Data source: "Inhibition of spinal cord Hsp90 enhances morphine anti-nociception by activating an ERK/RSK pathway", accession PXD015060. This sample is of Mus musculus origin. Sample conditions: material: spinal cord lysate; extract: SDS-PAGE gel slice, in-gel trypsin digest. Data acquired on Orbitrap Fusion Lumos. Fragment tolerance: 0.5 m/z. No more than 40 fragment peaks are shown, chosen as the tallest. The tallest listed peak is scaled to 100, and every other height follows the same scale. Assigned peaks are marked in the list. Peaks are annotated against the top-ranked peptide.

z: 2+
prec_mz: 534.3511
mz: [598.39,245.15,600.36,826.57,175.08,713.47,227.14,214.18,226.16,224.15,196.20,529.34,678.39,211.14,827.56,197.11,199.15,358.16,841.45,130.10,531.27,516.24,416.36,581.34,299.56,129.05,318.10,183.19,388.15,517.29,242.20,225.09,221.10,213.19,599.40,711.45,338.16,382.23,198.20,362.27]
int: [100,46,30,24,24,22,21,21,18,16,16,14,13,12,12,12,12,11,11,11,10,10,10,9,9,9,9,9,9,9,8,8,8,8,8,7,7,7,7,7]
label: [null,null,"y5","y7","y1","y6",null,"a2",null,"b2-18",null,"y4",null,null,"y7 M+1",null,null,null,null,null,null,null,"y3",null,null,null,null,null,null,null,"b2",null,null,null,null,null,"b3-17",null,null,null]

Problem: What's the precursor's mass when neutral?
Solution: By the relation M = (m/z − 1.00728) × 2, M is 1066.688 Da.

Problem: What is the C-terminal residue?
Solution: R, arginine.

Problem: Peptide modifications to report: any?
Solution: Yes, the peptide has acetylation on K7.

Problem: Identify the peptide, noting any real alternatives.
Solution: {"QLLLALK(+42.01)AR": "90%", "QLLLALLQR": "5%"}